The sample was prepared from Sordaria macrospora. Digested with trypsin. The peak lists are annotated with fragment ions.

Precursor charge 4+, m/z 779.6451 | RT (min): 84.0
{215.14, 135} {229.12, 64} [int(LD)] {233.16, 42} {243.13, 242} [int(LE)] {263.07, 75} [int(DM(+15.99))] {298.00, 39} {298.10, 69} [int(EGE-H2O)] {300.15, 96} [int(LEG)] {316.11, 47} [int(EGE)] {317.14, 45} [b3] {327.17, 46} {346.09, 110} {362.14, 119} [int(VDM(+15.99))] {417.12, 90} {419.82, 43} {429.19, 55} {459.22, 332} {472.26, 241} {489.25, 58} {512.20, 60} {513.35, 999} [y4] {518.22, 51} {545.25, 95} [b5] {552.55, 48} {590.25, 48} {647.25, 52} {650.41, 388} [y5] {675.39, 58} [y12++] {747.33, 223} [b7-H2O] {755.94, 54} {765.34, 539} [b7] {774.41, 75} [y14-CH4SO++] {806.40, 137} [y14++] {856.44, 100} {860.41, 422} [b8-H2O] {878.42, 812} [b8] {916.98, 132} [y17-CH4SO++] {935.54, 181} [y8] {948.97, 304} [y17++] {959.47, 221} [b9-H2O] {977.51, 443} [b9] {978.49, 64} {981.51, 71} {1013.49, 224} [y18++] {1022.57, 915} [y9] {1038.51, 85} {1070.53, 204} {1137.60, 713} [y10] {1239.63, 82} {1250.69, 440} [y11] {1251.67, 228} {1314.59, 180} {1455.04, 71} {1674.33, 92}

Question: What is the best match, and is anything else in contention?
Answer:
1) TQSLDYGIVLEGEVDM(+15.99)VLDSGEVHPLKR (almost certain, 99%)